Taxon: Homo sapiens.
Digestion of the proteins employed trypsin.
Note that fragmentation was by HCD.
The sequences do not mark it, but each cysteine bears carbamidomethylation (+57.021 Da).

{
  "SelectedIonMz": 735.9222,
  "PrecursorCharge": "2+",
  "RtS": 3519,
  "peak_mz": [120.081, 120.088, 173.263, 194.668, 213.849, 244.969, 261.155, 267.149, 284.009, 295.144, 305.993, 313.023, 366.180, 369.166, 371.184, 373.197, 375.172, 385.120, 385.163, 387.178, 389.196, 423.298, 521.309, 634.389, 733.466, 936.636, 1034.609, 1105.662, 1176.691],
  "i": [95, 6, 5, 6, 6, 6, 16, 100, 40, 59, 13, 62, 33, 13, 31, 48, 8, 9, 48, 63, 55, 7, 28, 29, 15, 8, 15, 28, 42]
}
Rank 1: FFAATSIVLFLNK
Confidence in the match: very high, 99%
Close rivals: none in contention
Mods: none
Share of listed intensity explained: 51%
Cleavages seen: 7 of 12
Protein match: Guanine nucleotide-binding protein G(t) subunit alpha-2 (GNAT2, P19087)
Measured neutral mass: 1469.830 Da
Residues whose order the peaks leave open: T5-I7, F10-L11, N12-K13
Identified fragments: F immonium (120.08), y2 (261.16), a2 (267.15), b2 (295.14), b3 (366.18), y4 (521.31), y5 (634.39), y6 (733.47), y9 (1034.61), y10 (1105.66), y11 (1176.69)